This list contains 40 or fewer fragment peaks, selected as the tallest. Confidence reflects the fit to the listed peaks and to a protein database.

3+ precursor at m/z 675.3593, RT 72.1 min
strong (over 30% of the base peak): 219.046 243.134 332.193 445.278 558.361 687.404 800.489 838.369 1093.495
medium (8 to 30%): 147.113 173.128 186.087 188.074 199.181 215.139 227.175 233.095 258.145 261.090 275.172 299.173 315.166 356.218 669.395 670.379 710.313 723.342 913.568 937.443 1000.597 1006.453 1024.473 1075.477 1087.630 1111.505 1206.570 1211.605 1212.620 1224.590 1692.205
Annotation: y1 at 147.113, y2 at 275.172, y3 at 332.193, y4 at 445.278, y5 at 558.361, y6 at 687.404, y7 at 800.489, y8 at 913.568, y9 at 1000.597, y10 at 1087.630, b3 at 186.087, b8 at 723.342, b9 at 838.369, b10 at 937.443, b11 at 1024.473, b12 at 1111.505, b13 at 1224.590, y2-NH3 at 258.145, y3-NH3 at 315.166, y6-H2O at 669.395, y6-NH3 at 670.379, b11-H2O at 1006.453, b12-H2O at 1093.495, b13-H2O at 1206.570, internal-IL-CO at 199.181, internal-IE-CO at 215.139, internal-IL at 227.175, internal-IE at 243.134, internal-LGQ at 299.173, internal-ILE at 356.218
Best match: GAGSIEHADVSSILEILGQK
P(correct): 0.99
Could also be: none found
Modified residues: none
Molecular formula: C87H146N24O31
Theoretical neutral mass: 2023.0586 Da
Precursor mass error: -1.2 ppm
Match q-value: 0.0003
Organism: Drosophila melanogaster
Residues the ladder does not order: G1-G3, S4-A8

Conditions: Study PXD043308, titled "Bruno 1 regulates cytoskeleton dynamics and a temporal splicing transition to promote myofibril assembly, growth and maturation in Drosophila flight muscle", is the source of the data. Taxon: Drosophila melanogaster. Recorded for this sample: material: flight muscle. The sample was digested using trypsin. Instrument: Q Exactive HF (fragmentation by HCD).